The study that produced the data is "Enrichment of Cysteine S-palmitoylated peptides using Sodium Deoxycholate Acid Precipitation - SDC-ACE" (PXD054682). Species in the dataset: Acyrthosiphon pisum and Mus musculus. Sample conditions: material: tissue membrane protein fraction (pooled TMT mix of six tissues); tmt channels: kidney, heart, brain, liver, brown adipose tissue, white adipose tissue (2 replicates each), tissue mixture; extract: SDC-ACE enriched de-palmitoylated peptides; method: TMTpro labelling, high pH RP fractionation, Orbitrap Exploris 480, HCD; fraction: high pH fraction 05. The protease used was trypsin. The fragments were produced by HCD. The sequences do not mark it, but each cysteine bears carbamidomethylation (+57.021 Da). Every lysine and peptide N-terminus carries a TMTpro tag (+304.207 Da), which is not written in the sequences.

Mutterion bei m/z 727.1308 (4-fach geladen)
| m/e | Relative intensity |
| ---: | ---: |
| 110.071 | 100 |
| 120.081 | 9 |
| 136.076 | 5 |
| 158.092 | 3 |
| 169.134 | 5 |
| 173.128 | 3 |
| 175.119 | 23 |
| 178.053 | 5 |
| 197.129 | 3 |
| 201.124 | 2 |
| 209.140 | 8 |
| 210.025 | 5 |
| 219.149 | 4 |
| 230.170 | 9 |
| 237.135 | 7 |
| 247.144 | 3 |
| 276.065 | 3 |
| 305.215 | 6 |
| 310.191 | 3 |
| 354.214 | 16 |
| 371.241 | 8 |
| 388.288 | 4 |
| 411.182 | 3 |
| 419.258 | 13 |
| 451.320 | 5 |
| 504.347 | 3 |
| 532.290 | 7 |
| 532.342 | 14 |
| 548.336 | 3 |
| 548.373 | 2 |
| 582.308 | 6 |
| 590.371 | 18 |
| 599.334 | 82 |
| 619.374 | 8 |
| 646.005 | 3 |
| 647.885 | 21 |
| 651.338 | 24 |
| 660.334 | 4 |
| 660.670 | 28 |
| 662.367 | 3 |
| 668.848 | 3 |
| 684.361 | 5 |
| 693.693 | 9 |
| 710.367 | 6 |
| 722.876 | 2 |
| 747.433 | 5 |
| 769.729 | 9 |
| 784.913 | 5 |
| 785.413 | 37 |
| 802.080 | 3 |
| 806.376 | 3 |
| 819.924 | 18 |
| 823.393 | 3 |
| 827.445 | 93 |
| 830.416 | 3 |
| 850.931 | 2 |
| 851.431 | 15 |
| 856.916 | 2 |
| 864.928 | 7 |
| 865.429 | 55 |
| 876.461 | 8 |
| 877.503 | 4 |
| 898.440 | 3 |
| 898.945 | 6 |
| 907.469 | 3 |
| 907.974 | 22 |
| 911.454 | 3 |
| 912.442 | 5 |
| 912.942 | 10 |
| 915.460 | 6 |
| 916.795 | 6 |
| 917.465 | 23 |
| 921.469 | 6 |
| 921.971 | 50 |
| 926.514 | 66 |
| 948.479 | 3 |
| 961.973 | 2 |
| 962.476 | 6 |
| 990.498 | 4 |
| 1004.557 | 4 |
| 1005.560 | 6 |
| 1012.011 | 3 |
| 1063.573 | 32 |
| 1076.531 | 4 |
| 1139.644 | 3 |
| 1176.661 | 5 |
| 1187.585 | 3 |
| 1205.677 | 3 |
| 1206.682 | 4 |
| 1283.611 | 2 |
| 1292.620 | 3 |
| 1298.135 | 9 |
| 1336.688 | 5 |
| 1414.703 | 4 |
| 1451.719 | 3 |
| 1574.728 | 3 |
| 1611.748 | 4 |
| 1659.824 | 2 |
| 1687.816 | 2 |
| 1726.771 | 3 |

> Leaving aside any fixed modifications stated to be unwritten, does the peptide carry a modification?
Modifications to report: none.

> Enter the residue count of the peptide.
Number of residues: 19.

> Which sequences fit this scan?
{"NISQKDCDCLHVVEPMPVR": "99%"}

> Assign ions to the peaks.
110.071 (imm. H), 158.092 (y1-NH3), 169.134 (internal PV-CO), 173.128 (internal IS-CO), 175.119 (y1), 197.129 (internal PV), 201.124 (internal IS), 209.140 (internal HV-CO), 237.135 (internal HV), 276.065 (internal DC), 305.215 (intact tag), 354.214 (y3-NH3), 371.241 (y3), 411.182 (internal CLH), 419.258 (b1), 504.347 (a2), 532.290 (y9++), 532.342 (b2), 548.336 (internal KD), 582.308 (y5-NH3), 590.371 (b5++), 599.334 (y5), 619.374 (b3), 647.885 (b6++), 660.334 (y11-NH3++), 660.670 (b11+++), 668.848 (y11++), 693.693 (b12+++), 710.367 (y6-H2O), 722.876 (precursor-NH3++++), 747.433 (b4), 769.729 (b14+++), 785.413 (b8++), 802.080 (b15+++), 806.376 (y13++), 823.393 (internal KDCD), 827.445 (y7), 856.916 (b9-NH3++), 865.429 (b9++), 921.971 (b10++), 926.514 (y8), 990.498 (b11++), 1063.573 (y9), 1176.661 (y10), 1187.585 (y17++), 1336.688 (y11), 1451.719 (y12), 1611.748 (y13), 1726.771 (y14)

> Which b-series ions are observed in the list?
b1, b2, b3, b4, b5, b6, b8, b9, b10, b11, b12, b14 and b15.

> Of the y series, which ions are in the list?
y1, y3, y5, y7, y8, y9, y10, y11, y12, y13, y14 and y17.

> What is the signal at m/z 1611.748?
The m/z 1611.748 peak is y13, meaning the last 13 residues (CDCLHVVEPMPVR), charge 1+.